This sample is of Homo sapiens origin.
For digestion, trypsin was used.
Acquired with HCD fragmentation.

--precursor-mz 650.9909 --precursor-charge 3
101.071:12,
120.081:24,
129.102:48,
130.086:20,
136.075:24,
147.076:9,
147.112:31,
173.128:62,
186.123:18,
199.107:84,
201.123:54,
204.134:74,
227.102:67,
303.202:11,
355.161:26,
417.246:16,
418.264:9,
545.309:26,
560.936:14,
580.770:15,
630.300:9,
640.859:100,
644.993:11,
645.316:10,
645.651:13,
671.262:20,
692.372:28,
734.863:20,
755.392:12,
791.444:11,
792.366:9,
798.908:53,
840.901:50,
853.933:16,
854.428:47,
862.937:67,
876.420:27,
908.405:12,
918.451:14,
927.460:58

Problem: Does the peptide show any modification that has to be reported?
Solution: No reportable modification.

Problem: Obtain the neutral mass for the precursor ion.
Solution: With 1.00728 as the proton mass, (m/z − 1.00728) × 3 = 1949.951 Da.

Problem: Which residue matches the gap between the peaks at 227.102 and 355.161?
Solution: A gap of 128.059 fits glutamine (Q), residue mass 128.059.

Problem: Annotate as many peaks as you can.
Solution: y1 +K 147.112, y2 +G 204.134, y3 +V 303.202, y5 +GG 417.246, y7 +GA 545.309, y8 +F 692.372, y9 +V 791.444, y13++ 640.859, y15++ +ND 755.392, y16++ +S 798.908, y17++ +Q 862.937, y18++ +E 927.460, b2 +PE 227.102, b3 +Q 355.161, b6 +SND 671.262, b10++ 580.770, b11++ +V 630.300, y1-H2O 129.102, y1-NH3 130.086, y2-H2O 186.123, y17-H2O++ 853.933, y17-NH3++ 854.428, y18-H2O++ 918.451, a2 199.107, precursor-H2O+++ 644.993, precursor-NH3+++ 645.316, Imm-Q 101.071, Imm-F 120.081, Imm-Y 136.075, precursor-NH3+++ isotope 645.651

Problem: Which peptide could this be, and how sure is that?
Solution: PEQSNDYRVAVFGAGGVGK (secure)

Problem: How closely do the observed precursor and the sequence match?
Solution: We calculate m/z 650.9938, so the error is -4.4 ppm.

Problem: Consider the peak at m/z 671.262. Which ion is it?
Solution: The annotation at m/z 671.262 is b6, which stands for the first 6 residues (PEQSND), charge 1+.

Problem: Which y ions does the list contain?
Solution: y1, y2, y3, y5, y7, y8, y9, y13, y15, y16, y17 and y18.

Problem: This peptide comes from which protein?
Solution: GTP-binding protein Di-Ras2 (DIRAS2, Q96HU8), residues 2 to 20.